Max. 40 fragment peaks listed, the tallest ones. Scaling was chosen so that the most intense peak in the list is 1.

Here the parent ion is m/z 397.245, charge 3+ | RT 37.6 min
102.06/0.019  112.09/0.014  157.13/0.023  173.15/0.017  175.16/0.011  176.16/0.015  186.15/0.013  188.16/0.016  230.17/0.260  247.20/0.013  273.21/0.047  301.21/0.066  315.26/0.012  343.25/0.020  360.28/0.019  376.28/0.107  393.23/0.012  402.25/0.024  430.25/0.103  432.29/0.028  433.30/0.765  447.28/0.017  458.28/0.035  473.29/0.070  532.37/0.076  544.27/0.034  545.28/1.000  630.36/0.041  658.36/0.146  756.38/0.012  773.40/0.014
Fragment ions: 376.28 = y1 +K(tmt), 433.30 = y2 +G, 532.37 = y3 +V, 301.21 = b1 +(tmt)-A, 430.25 = b2 +E, 545.28 = b3 +D, 658.36 = b4 +L, 273.21 = a1, 402.25 = a2, 630.36 = a4, 102.06 = imm E, 230.17 = cleaved tag
Rank 1: (tmt)-AEDLVGK(tmt)
Assignment confidence: 99%
Molecular formula: C47[13C]8H94N10[15N]2O16
Theoretical neutral mass: 1188.7120 Da
Matched intensity: 87%
Backbone bonds with an ion: 6 of 6
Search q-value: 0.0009
Precursor neutral mass: 1188.713 Da
Order not shown by the fragments: none

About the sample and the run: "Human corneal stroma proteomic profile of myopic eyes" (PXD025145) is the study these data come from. Sample organism: Homo sapiens. The sample: run type: fraction series; material: corneal stroma tissue (surgical lenticule); clinical group: myopia; tmt channels: low myopia (3 pools) and high myopia (3 pools); fraction: fraction 5. Digest: trypsin. MS instrument: Q Exactive | fragmentation: HCD.